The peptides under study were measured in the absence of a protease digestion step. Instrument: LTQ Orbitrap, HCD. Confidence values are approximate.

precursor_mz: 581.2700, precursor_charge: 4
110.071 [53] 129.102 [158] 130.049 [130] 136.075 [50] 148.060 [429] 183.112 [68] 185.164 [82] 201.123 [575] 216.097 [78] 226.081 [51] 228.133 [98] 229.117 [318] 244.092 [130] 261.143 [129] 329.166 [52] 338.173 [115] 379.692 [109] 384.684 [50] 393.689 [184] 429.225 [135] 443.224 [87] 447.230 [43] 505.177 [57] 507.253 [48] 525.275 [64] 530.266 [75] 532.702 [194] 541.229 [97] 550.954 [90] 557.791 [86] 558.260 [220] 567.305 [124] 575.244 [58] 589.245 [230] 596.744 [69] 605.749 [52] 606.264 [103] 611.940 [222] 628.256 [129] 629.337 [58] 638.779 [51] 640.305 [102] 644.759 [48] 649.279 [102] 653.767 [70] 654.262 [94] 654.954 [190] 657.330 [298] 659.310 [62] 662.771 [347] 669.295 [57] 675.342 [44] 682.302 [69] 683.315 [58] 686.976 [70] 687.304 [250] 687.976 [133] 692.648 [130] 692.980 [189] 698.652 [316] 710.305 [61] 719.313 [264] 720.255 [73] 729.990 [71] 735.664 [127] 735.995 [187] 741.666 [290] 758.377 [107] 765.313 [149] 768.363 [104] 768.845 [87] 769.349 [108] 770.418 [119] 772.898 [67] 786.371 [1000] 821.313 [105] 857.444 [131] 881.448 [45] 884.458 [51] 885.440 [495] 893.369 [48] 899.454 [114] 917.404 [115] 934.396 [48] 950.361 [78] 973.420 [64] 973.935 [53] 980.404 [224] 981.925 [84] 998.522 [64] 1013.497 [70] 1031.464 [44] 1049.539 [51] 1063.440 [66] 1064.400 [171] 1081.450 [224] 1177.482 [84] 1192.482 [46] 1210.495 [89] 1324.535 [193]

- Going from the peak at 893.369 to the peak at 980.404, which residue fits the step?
  The residue matching the gap of 87.035 is serine (S), residue mass 87.032.

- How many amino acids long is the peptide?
  The peptide is 20 residues long.

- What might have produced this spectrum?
  VETRDGQVINETSQHHDDLE
Estimated confidence: 99%
Runners-up: n/a

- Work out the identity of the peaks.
  110.071: immonium H | 130.049: y1-H2O | 148.060: y1 | 201.123: a2 | 216.097: int(SQ) | 226.081: int(NE-H2O) | 228.133: int(QV) | 229.117: b2 | 244.092: int(NE) | 261.143: y2 | 384.684: b7-H2O(2+) | 393.689: b7(2+) | 443.224: b8(2+) | 505.177: int(HHDD) | 541.229: y9(2+) | 596.744: y10-H2O(2+) | 605.749: y10(2+) | 628.256: y5 | 640.305: b6-H2O | 653.767: y11-H2O(2+) | 654.262: y11-NH3(2+) | 662.771: y11(2+) | 687.976: b18(3+) | 698.652: y18(3+) | 710.305: y12-H2O(2+) | 719.313: y12(2+) | 741.666: y19(3+) | 758.377: a7 | 765.313: y6 | 768.363: b7-H2O | 768.845: y13(2+) | 769.349: b7-NH3 | 786.371: b7 | 857.444: a8 | 885.440: b8 | 893.369: y7 | 980.404: y8 | 998.522: b9 | 1031.464: b18(2+) | 1063.440: y9-H2O | 1081.450: y9 | 1192.482: y10-H2O | 1210.495: y10 | 1324.535: y11

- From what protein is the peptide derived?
  Vimentin (VIM, P08670), residues 447 to 466.

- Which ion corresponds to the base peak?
  m/z 786.371 = b7; the first 7 residues (VETRDGQ), charge 1+.

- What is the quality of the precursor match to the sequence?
  Using the theoretical m/z of 581.2703, one obtains an error of -0.5 ppm.

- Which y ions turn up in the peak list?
  y1, y2, y5, y6, y7, y8, y9, y10, y11, y12, y13, y18 and y19.